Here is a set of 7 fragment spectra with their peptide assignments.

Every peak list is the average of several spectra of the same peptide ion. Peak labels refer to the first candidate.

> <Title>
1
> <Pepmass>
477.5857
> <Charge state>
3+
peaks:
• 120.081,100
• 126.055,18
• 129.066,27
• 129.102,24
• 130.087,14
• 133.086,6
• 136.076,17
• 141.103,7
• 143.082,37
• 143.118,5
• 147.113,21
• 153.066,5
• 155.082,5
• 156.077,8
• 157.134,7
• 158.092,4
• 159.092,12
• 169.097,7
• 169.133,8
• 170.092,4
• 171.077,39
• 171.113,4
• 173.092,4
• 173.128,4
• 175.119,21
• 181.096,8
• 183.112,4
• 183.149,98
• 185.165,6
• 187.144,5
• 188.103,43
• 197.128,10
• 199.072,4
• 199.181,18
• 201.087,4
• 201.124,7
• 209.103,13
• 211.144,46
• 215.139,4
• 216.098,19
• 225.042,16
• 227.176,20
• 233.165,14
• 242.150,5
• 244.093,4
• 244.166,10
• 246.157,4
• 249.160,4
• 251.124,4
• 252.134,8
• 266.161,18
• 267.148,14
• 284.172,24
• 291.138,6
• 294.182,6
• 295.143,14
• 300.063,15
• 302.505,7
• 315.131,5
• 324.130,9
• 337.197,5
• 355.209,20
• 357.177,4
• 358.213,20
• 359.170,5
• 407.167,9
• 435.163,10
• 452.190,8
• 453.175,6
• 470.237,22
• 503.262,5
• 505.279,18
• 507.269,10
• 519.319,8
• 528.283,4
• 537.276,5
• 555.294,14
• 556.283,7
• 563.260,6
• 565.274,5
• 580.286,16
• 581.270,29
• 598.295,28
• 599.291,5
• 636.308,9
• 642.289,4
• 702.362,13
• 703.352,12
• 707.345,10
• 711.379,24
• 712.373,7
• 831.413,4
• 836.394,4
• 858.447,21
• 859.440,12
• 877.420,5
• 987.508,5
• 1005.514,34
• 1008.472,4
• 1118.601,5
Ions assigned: 120.081: imm(F), 129.102: y1-H2O+, 130.087: y1-NH3+, 147.113: y1+, 188.103: a2+, 199.072: b2-NH3+, 216.098: b2+, 266.161: y2-H2O+, 267.148: y2-NH3+, 284.172: y2+, 291.138: y5-NH3++, 295.143: b3-H2O+, 315.131: internal QDA, 324.130: internal DAH, 337.197: y3-H2O+, 355.209: y3+, 357.177: internal IQD, 358.213: internal PIF, 452.190: internal QDAH, 470.237: y4+, 503.262: y8++, 505.279: internal PIFF, 555.294: b5-H2O+, 556.283: b5-NH3+, 580.286: y5-H2O+, 581.270: y5-NH3+, 598.295: y5+, 599.291: y5+ iso1, 702.362: b6-H2O+, 703.352: b6-NH3+, 711.379: y6+, 712.373: y6+ iso1, 858.447: y7+, 859.440: y7+ iso1, 987.508: y8-H2O+, 1005.514: y8+, 1118.601: y9+
Leading candidate: NTPIFFIQDAHK
Estimated probability: 99%
Mods: none
Species: Escherichia coli
Residues the ladder does not order: N1-T2

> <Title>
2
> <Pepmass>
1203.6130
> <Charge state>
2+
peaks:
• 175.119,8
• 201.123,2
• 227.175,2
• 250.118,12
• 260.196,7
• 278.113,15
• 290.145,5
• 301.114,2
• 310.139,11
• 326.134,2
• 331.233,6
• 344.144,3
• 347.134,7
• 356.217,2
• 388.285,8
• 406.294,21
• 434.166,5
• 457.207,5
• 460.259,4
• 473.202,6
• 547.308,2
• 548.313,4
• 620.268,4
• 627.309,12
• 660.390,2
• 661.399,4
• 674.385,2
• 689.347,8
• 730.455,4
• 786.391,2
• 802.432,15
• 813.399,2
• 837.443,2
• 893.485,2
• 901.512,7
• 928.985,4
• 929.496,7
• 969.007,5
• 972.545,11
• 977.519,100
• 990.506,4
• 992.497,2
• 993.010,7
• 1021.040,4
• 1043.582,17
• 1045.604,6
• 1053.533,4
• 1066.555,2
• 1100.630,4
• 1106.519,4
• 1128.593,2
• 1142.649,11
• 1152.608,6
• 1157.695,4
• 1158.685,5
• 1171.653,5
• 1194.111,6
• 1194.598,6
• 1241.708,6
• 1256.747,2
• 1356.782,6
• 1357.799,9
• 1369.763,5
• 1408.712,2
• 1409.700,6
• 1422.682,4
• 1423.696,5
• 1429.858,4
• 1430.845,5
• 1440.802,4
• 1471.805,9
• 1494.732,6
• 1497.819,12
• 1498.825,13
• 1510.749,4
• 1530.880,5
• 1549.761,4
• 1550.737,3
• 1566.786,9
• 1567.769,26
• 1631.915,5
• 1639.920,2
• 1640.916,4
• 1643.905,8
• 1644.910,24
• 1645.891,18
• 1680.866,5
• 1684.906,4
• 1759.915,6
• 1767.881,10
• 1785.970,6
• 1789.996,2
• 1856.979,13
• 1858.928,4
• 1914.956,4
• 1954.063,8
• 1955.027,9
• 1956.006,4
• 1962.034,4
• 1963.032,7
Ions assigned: 260.196: y2+, 310.139: internal PPN(deam), 331.233: y3+, 457.207: internal PPN(deam)F, 460.259: y4+, 689.347: y6+, 802.432: y7+, 901.512: y8+, 928.985: y18++, 929.496: y18++ iso1, 969.007: y19-NH3++, 972.545: y9+, 977.519: y19++, 1021.040: y20++, 1043.582: y10+, 1142.649: y11+, 1194.598: p-H2O++, 1241.708: y12+, 1369.763: y13+, 1440.802: y14+, 1497.819: y15+, 1498.825: y15+ iso1, 1644.910: y16+, 1645.891: y16+ iso1, 1759.915: y17+, 1856.979: y18+, 1954.063: y19+
Leading candidate: N(deam)YSSPPN(deam)FGAKVVAAVLNDEALK
Estimated probability: 99%
Mods: deamidation on N1 and deamidation on N7
Residues the ladder does not order: N1-S3, N18-D19, L22-K23

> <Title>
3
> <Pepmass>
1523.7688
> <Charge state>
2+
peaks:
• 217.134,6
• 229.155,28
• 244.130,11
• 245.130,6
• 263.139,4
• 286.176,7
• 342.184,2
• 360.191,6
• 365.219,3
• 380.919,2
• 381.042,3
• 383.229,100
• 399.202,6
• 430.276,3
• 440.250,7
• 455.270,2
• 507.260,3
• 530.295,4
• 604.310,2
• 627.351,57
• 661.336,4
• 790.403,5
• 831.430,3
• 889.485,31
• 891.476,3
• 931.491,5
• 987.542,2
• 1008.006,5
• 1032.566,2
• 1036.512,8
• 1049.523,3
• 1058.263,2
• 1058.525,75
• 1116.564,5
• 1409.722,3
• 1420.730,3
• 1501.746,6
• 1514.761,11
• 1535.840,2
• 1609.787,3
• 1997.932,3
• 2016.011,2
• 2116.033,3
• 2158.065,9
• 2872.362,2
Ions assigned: 342.184: b3+, 430.276: y4+, 455.270: b4+, 831.430: y8+, 931.491: b8+, 987.542: y9+, 1008.006: y20++, 1032.566: b9+, 1049.523: y21-H2O++, 1058.525: y21++, 1116.564: y10+, 1409.722: y27++, 1420.730: b13+, 1514.761: p-H2O++, 1609.787: y16-NH3+, 1997.932: y20-NH3+, 2116.033: y21+, 2872.362: b28+
Leading candidate: MPIITFIDTPGAYPGVGAEERGQSEAIAR
Estimated probability: 90%
Mods: none
Species: Escherichia coli
Residues the ladder does not order: M1-P2, T5-D8, P10-Y13, P14-E19, G22-E25, A26-A28

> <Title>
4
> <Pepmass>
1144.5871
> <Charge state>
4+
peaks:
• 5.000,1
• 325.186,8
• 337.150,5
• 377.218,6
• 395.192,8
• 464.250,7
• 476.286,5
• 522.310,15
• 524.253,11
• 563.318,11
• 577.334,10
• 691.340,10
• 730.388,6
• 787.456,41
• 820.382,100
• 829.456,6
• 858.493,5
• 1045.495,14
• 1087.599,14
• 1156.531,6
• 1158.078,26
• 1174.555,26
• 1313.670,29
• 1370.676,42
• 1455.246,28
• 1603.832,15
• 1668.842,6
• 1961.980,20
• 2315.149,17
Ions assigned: 325.186: internal QPV, 395.192: b4+, 522.310: y4+, 691.340: b7+, 787.456: y7+, 820.382: b8+, 858.493: y8+, 1045.495: b10+, 1087.599: y10+, 1156.531: b11-NH3+, 1158.078: y21++, 1313.670: y24++, 1455.246: y27++, 1603.832: y30++, 1961.980: y18+, 2315.149: y21+
Leading candidate: PAPEQPAEPQQPVPTVPSVPTIPQQPGPIEHEDQTAPPAPHIR
Estimated probability: 90%
Mods: none
Species: Escherichia coli
Residues the ladder does not order: P1-E4, Q5-A7, P9-Q10, Q11-V13, P14-V16, P17-V19, P20-I22, P23-Q25, P26-D33, Q34-T35, P37-A39, P40-R43

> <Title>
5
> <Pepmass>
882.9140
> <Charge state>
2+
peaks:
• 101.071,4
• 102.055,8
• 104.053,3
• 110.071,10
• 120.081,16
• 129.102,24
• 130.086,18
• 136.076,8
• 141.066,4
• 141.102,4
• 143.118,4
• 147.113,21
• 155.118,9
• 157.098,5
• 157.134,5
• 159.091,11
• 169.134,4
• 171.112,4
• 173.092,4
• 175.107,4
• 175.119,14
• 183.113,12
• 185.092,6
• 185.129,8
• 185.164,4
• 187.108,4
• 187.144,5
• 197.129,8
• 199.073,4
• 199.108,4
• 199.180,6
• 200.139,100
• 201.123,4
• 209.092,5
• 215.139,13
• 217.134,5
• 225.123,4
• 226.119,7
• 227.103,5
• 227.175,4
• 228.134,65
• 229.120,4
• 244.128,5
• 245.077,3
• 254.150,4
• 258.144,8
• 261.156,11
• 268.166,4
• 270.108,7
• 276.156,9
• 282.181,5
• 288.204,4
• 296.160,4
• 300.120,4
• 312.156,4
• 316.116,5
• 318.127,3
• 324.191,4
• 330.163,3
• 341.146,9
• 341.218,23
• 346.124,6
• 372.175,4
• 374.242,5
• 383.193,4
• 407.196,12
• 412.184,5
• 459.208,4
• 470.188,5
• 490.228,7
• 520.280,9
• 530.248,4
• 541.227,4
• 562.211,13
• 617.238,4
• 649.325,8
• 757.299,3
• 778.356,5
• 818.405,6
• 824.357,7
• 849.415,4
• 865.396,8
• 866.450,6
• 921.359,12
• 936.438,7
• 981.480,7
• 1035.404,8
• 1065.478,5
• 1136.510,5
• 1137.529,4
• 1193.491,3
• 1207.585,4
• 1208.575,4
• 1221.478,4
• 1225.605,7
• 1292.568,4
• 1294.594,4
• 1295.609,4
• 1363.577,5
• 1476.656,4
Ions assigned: 102.055: imm(E), 104.053: imm(M), 129.102: y1-H2O+, 130.086: y1-NH3+, 147.113: y1+, 201.123: a2+, 229.120: b2+, 258.144: y2-H2O+, 276.156: y2+, 324.191: b3-H2O+, 407.196: y3+, 520.280: y4+, 649.325: y5+, 778.356: y6+, 865.396: y7+, 936.438: y8+, 1065.478: y9+, 1136.510: y10+, 1137.529: y10+ iso1, 1294.594: y12+, 1295.609: y12+ iso1
Leading candidate: N(deam)LIESAAEASEELMEK
Estimated probability: 99%
Mods: deamidation on N1
Species: Escherichia coli
Residues the ladder does not order: N1-L2, I3-E4, S5-A6

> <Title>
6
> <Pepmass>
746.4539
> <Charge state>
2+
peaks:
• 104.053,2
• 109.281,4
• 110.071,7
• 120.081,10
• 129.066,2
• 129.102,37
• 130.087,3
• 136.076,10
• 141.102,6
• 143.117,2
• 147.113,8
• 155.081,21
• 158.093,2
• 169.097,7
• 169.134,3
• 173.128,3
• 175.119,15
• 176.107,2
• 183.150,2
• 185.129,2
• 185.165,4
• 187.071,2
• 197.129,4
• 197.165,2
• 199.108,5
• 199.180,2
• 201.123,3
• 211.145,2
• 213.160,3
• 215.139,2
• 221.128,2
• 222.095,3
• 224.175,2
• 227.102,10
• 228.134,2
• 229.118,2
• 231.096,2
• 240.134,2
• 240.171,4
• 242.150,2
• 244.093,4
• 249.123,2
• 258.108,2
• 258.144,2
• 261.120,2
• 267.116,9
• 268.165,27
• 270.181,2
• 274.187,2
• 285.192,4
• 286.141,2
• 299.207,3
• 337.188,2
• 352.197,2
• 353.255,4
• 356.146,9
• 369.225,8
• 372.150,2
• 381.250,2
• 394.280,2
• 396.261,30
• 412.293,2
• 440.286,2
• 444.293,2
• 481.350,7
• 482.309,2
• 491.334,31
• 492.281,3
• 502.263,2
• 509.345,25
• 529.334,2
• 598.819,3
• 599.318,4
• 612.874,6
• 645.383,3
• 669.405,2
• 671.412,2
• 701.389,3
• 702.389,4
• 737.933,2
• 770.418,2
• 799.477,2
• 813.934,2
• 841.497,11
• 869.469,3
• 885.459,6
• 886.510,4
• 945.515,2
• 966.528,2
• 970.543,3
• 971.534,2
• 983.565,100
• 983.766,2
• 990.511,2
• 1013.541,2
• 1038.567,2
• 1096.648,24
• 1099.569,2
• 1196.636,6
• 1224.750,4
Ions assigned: 155.081: b2+, 158.093: y1-NH3+, 175.119: y1+, 183.150: internal LP-CO, 185.129: internal IA, 211.145: internal LP, 228.134: internal NI, 240.171: a3+, 268.165: b3+, 270.181: internal AVV, 274.187: y2+, 299.207: internal GLK, 396.261: b4+, 412.293: internal GLKL, 444.293: y4+, 481.350: a5+, 491.334: b5-H2O+, 492.281: y9++, 509.345: b5+, 612.874: y11++, 737.933: p-NH3++, 799.477: y7+, 886.510: y8+, 966.528: y9-NH3+, 983.565: y9+, 1096.648: y10+, 1224.750: y11+
Leading candidate: PGLKLPSQNIAVVR
Estimated probability: 99%
Mods: none
Species: Escherichia coli
Residues the ladder does not order: P1-G2, Q8-I10, A11-V12

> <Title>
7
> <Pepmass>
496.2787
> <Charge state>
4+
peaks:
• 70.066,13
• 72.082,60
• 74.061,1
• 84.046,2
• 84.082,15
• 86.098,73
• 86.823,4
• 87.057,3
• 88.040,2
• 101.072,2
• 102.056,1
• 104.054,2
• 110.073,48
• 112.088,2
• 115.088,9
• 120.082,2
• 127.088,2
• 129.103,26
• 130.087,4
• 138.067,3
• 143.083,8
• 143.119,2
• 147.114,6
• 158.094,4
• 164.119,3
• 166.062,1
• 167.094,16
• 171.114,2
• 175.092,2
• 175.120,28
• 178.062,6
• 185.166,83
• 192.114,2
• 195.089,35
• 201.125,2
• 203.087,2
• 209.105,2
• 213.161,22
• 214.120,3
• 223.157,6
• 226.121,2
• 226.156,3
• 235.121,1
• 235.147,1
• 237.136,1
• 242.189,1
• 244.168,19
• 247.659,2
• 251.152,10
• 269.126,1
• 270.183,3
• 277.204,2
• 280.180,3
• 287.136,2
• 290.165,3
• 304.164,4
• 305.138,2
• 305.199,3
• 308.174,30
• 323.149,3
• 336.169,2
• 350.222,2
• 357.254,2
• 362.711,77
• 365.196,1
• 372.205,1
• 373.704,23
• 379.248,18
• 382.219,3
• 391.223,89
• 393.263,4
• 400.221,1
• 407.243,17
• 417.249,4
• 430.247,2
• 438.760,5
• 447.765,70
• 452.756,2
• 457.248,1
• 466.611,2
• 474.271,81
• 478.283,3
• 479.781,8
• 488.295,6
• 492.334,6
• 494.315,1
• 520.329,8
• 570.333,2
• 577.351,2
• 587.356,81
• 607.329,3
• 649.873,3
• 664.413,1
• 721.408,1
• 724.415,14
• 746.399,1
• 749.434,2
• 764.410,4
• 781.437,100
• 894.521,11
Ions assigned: 70.066: imm(P), 72.082: imm(V), 74.061: y1++, 84.046: imm(Q-NH3), 84.082: imm(K-NH3), 86.098: imm(L/I), 87.057: a1+, 101.072: imm(Q), 110.073: imm(H), 129.103: y1-H2O+, 130.087: y1-NH3+, 147.114: y1+, 158.094: a2+, 226.156: y2-H2O+, 244.168: y2+, 247.659: y4++, 305.138: b3-H2O+, 323.149: b3+, 357.254: y3+, 488.295: y9-NH3++, 494.315: y4+, 664.413: y6+
Leading candidate: NAHPNQSLKNTLAVHLPK
Estimated probability: 90%
Mods: none
Species: Escherichia coli
Residues the ladder does not order: N1-H3, P4-L12, A13-V14

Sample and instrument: The sample was obtained from Escherichia coli. Fragmentation was carried out by HCD.